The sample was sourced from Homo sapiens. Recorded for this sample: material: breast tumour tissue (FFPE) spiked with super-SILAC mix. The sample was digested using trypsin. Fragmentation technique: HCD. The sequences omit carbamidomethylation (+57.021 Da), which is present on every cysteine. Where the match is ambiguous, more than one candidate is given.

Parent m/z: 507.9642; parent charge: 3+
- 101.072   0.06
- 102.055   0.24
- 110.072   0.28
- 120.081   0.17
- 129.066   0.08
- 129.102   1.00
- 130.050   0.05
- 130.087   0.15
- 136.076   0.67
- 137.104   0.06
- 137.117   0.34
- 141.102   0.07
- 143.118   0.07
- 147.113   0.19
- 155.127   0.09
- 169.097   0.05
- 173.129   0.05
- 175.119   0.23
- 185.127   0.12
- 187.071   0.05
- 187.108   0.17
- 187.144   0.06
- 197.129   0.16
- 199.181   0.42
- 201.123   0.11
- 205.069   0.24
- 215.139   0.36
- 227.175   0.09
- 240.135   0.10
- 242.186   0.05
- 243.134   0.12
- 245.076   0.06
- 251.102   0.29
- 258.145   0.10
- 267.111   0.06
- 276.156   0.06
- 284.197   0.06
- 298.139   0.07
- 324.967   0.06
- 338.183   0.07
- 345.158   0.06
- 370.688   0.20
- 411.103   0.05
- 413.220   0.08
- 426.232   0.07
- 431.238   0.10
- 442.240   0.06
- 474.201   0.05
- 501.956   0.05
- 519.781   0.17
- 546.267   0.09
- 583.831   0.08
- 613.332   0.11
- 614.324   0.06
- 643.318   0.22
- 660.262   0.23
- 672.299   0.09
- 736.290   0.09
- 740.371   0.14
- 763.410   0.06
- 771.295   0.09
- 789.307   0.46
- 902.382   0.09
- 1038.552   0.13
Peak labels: 102.055 a1 | 110.072 immonium H | 129.102 y1-H2O | 130.087 y1-NH3 | 147.113 y1 | 215.139 a2 | 243.134 b2 | 258.145 y2-H2O | 276.156 y2 | 298.139 internal PAE | 338.183 internal SLH | 426.232 internal KPAE | 501.956 prec-H2O+++ | 519.781 y9++ | 583.831 y10++ | 613.332 y5 | 1038.552 y9
Best match: EIIKPAEKSLHEK - very strong, 99%
Formula: C68H116N18O21
Theoretical neutral mass: 1520.8562 Da
Mass error: +9.5 ppm
Bond coverage: 6 of 12
Protein match: Periostin (POSTN, Q15063)
Precursor neutral mass: 1520.871 Da